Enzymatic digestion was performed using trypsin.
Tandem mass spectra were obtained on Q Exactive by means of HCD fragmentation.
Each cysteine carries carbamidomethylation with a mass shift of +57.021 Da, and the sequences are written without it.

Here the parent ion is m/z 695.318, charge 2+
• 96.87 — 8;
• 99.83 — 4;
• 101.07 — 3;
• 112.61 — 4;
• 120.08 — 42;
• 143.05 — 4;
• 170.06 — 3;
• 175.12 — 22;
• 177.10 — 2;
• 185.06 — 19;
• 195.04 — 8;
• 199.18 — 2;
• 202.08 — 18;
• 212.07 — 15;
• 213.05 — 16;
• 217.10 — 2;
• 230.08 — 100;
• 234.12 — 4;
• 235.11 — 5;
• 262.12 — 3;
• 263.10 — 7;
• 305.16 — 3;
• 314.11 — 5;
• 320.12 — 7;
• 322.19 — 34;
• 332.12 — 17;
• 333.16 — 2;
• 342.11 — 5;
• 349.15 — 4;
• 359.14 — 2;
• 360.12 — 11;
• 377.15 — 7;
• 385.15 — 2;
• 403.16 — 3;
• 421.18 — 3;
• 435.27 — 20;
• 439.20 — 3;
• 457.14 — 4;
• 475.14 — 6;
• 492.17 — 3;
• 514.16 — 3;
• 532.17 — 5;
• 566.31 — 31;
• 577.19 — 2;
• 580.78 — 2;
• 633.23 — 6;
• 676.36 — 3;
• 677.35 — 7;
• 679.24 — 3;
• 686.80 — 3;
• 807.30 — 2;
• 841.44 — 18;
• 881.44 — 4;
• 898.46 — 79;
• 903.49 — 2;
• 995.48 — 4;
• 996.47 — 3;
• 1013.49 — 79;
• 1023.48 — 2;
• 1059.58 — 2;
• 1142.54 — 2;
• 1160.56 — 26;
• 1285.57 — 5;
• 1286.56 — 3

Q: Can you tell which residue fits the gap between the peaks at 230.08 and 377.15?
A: The difference is 147.07, which corresponds to phenylalanine (F), residue mass 147.07.

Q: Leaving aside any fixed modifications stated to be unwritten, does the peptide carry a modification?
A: Modifications to report: none.

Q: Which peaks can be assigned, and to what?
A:
175.12 y1 +R
322.19 y2 +F
435.27 y3 +L
566.31 y4 +M
841.44 y6 +FQ
898.46 y7 +G
1013.49 y8 +D
1160.56 y9 +F
580.78 y9^2
230.08 b2 +DN
377.15 b3 +F
492.17 b4 +D
305.16 y2-NH3
677.35 y5-NH3
881.44 y7-NH3
995.48 y8-H2O
1142.54 y9-H2O
212.07 b2-H2O
213.05 b2-NH3
359.14 b3-H2O
360.12 b3-NH3
475.14 b4-NH3
532.17 b5-NH3
679.24 b6-NH3
807.30 b7-NH3
202.08 a2
349.15 a3
686.80 prec-NH3^2
234.12 internal NF-CO
235.11 internal FD-CO
262.12 internal NF
263.10 internal FD
320.12 internal FDG
333.16 internal GFQ
101.07 immonium Q
120.08 immonium F

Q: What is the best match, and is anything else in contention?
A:
- DNFDGFQMLFR (0.99)

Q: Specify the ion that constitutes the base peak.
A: That peak, m/z 230.08, is b2: the first 2 residues (DN), charge 1+.

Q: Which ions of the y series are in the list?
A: y1, y2, y3, y4, y6, y7, y8 and y9.